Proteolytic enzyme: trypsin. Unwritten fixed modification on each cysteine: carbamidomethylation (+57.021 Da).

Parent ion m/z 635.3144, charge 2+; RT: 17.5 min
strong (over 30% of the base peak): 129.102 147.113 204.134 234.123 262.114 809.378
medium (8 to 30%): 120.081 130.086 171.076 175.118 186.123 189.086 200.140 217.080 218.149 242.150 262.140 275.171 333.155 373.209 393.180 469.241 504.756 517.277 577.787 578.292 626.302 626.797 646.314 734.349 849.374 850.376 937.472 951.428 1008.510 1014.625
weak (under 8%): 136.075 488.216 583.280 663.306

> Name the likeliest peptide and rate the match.
NFAKYEGNAAGK
Reliability: 99%

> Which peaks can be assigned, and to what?
147.113 y(1) +K, 204.134 y(2) +G, 275.171 y(3) +A, 517.277 y(6) +GNA, 646.314 y(7) +E, 809.378 y(8) +Y, 937.472 y(9) +K, 469.241 y(9)^2, 1008.510 y(10) +A, 504.756 y(10)^2, 578.292 y(11)^2 +F, 333.155 b(3) +NFA, 129.102 y(1)-H2O, 130.086 y(1)-NH3, 186.123 y(2)-H2O, 234.123 a(2), 626.797 precursor-NH3^2, 200.140 int. AK, 120.081 immonium F, 136.075 immonium Y